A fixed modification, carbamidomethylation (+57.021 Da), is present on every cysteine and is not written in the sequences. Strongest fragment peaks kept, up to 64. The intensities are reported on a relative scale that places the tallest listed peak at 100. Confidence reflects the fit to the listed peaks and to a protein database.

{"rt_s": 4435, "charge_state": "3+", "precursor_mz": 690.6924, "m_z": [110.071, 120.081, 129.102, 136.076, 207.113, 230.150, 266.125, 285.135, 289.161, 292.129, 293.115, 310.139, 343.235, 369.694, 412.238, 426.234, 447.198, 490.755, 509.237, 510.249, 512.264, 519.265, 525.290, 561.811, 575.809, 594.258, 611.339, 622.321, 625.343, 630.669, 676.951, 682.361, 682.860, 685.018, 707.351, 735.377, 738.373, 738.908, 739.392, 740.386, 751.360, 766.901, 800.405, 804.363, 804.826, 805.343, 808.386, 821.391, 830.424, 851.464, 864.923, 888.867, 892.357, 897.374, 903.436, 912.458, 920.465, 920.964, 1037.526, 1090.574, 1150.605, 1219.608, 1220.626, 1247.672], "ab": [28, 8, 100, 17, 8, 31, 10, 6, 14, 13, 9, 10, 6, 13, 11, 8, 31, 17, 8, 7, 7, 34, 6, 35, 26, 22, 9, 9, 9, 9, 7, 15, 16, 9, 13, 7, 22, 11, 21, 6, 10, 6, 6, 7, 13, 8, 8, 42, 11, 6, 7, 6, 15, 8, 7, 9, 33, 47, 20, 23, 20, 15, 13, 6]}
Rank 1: TKLEEHLEGIVNIFHQY
Confidence: confident, 99%
Molecular formula: C95H144N24O28 | Calculated mass: 2069.0582 Da | Precursor error: -1.4 ppm | Share of listed intensity explained: 64% | Bond coverage: 13 of 16 | Source protein: Protein S100-A12 (S100A12, P80511) | Protein positions: 2-18 | Protein's organism: Homo sapiens | Observed mass: 2069.055 Da | Residues whose order the peaks leave open: T1-K2, Q16-Y17
Peak identities: 110.071: Imm-H, 120.081: Imm-F, 136.076: Imm-Y, 230.150: b_2, 266.125: int. HQ, 285.135: int. FH, 292.129: y_2-H2O, 293.115: y_2-NH3, 310.139: y_2, 343.235: b_3, 369.694: b_6^2, 426.234: b_7^2, 447.198: y_3, 490.755: b_8^2, 509.237: int. LEEH, 512.264: int. NIFH, 519.265: b_9^2, 575.809: b_10^2, 594.258: y_4, 625.343: b_11^2, 682.361: b_12^2, 682.860: b_12^2 13C, 685.018: precursor-NH3^3, 707.351: y_5, 735.377: y_12^2, 738.373: b_6, 738.908: b_13^2, 804.363: y_6-NH3, 821.391: y_6, 851.464: b_7, 903.436: y_7-NH3, 912.458: y_15-NH3^2, 920.465: y_7, 920.964: y_15^2, 1037.526: b_9, 1090.574: y_9, 1150.605: b_10, 1219.608: y_10

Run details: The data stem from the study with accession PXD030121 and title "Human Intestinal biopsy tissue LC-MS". Sample origin: Homo sapiens. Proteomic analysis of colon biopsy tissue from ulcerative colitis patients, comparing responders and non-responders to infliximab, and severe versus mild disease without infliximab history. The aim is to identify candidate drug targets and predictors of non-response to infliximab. Experimental condition: material: colon biopsy tissue; clinical group: severe ulcerative colitis; treatment: none (no infliximab history). The proteins were cleaved with trypsin. MS/MS on Orbitrap Exploris 480, fragmentation by HCD.